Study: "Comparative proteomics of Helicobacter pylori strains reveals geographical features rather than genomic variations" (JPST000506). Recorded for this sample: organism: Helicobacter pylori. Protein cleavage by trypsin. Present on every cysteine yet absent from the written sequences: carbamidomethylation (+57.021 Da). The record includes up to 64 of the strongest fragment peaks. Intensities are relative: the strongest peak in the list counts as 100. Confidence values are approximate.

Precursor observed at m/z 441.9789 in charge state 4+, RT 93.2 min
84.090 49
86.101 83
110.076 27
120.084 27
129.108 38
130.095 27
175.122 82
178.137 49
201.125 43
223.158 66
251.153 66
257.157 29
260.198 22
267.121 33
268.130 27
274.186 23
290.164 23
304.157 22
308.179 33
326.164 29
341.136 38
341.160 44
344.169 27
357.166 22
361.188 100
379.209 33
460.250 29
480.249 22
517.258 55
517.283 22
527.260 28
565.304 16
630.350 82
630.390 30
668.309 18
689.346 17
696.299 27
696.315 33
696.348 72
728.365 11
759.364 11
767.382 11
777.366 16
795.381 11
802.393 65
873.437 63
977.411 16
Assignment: HIGATTDVPAGDIGVGER
Estimated confidence: 99%
Modifications: none; Molecular formula: C74H121N23O27; Calculated monoisotopic mass: 1763.8802 Da; Explained intensity: 40%; Cleavages seen: 11 of 17; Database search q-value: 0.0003; Neutral mass: 1763.886 Da
Peak annotations:
84.090 49 n/a
86.101 83 n/a
110.076 27 n/a
120.084 27 n/a
129.108 38 n/a
130.095 27 n/a
175.122 82 y1
178.137 49 n/a
201.125 43 n/a
223.158 66 a2
251.153 66 b2
257.157 29 n/a
260.198 22 n/a
267.121 33 n/a
268.130 27 n/a
274.186 23 n/a
290.164 23 b3-18
304.157 22 y2
308.179 33 n/a
326.164 29 n/a
341.136 38 n/a
341.160 44 n/a
344.169 27 n/a
357.166 22 n/a
361.188 100 y3
379.209 33 b4
460.250 29 y4
480.249 22 b5
517.258 55 n/a
517.283 22 y5
527.260 28 n/a
565.304 16 n/a
630.350 82 y6
630.390 30 n/a
668.309 18 n/a
689.346 17 n/a
696.299 27 n/a
696.315 33 n/a
696.348 72 n/a
728.365 11 y7-17
759.364 11 n/a
767.382 11 n/a
777.366 16 n/a
795.381 11 n/a
802.393 65 y8
873.437 63 y9
977.411 16 n/a